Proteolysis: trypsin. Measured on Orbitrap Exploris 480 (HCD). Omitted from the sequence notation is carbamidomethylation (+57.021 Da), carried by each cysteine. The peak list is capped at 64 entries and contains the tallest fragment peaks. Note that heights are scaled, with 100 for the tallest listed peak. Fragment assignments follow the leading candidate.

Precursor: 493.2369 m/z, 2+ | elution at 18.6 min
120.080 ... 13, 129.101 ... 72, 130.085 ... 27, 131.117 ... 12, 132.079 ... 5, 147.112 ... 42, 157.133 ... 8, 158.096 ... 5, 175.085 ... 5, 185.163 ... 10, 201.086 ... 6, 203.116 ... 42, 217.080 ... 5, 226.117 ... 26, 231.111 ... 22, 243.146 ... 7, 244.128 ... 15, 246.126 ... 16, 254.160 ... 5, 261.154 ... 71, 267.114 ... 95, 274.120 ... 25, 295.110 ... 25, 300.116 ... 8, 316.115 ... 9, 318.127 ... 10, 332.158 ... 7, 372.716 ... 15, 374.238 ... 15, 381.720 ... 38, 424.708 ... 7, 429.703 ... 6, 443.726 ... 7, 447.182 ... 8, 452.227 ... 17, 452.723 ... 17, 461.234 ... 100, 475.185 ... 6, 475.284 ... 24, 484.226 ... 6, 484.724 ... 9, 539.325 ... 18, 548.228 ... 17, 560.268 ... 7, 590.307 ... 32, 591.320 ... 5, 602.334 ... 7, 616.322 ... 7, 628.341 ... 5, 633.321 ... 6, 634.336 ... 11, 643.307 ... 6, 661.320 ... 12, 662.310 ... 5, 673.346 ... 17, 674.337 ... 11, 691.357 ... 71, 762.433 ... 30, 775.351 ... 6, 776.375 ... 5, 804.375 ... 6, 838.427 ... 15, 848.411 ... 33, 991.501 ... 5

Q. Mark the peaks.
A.
* 120.080 = imm F
* 129.101 = y1-H2O
* 130.085 = y1-NH3
* 147.112 = y1
* 217.080 = internal-TD
* 231.111 = b2-CH4SO
* 243.146 = y2-H2O
* 244.128 = y2-NH3
* 261.154 = y2
* 267.114 = a2
* 295.110 = b2
* 300.116 = internal-TDT-H2O
* 318.127 = internal-TDT
* 332.158 = b3-CH4SO
* 374.238 = y3
* 447.182 = b4-CH4SO
* 461.234 = precursor-CH4SO^2
* 475.284 = y4
* 484.226 = precursor-H2O^2
* 484.724 = precursor-NH3^2
* 548.228 = b5-CH4SO
* 590.307 = y5
* 661.320 = b6-CH4SO
* 673.346 = y6-H2O
* 674.337 = y6-NH3
* 691.357 = y6
* 775.351 = b7-CH4SO
* 838.427 = y7

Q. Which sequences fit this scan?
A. M(ox)FTDTINK
Probability: 0.99

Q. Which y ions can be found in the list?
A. y1, y2, y3, y4, y5, y6 and y7.

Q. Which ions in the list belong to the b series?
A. b2.

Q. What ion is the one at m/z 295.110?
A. At m/z 295.110: b2, corresponding to the first 2 residues (MF), charge 1+.